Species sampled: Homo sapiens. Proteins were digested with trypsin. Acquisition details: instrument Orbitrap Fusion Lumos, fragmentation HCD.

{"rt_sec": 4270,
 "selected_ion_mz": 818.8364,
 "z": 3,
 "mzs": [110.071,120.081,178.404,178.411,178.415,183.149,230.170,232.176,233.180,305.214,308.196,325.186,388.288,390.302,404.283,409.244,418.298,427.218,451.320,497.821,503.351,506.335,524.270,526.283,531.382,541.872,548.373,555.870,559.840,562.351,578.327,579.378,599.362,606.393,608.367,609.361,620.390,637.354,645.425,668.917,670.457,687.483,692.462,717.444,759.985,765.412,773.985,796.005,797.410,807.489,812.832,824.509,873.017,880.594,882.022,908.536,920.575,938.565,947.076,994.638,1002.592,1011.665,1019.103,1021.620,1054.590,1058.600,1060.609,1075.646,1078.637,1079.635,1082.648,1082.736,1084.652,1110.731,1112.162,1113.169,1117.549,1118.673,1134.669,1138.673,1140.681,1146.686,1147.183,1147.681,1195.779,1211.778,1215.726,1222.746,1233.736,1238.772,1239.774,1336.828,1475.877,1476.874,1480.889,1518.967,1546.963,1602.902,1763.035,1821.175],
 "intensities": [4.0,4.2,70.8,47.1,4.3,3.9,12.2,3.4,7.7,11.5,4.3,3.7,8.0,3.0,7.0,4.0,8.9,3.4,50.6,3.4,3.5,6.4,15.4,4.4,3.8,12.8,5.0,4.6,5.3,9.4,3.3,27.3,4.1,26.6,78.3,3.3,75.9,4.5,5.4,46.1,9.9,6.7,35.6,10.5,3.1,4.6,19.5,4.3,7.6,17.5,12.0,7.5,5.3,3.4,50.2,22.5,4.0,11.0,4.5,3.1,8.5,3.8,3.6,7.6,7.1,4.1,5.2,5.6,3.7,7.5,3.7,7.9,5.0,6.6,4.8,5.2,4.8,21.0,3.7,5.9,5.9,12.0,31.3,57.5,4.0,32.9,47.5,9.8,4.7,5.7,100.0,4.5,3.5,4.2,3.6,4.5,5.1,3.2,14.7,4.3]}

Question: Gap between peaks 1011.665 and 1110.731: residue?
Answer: Spacing 99.066 -> valine (V), residue mass 99.068.

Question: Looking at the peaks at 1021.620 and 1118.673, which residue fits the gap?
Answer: The gap is 97.053, which matches proline (P), residue mass 97.053.

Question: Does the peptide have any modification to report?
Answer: Yes, report a TMTpro tag on the N-terminus and a TMTpro tag on K16.

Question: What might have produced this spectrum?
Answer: {"[TMTpro]-ILRPLNVEPPLTDLQK[TMTpro]": "99%"}

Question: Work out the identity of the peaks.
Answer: 305.21 -> intact tag, 308.20 -> int PPL, 325.19 -> int PLN, 390.30 -> a1, 409.24 -> int PPLT, 418.30 -> b1, 427.22 -> int PLTD, 451.32 -> y1, 497.82 -> b6-NH3++, 506.34 -> b6++, 524.27 -> int PPLTD, 531.38 -> b2, 555.87 -> b7++, 559.84 -> y7++, 562.35 -> y2-NH3, 579.38 -> y2, 599.36 -> y8-H2O++, 608.37 -> y8++, 620.39 -> b8++, 637.35 -> int PPLTDL, 668.92 -> b9++, 670.46 -> b3-NH3, 687.48 -> b3, 692.46 -> y3, 717.44 -> b10++, 773.99 -> b11++, 807.49 -> y4, 812.83 -> prec-H2O+++, 824.51 -> b12++, 873.02 -> b13-H2O++, 880.59 -> b5-NH3, 882.02 -> b13++, 908.54 -> y5, 938.57 -> b14++, 994.64 -> b6-NH3, 1002.59 -> b15++, 1011.67 -> b6, 1019.10 -> y15++, 1021.62 -> y6, 1082.74 -> a7, 1110.73 -> b7, 1118.67 -> y7, 1211.78 -> a8, 1215.73 -> y8, 1222.75 -> b8-NH3, 1239.77 -> b8, 1336.83 -> b9, 1518.97 -> a11, 1546.96 -> b11, 1763.04 -> b13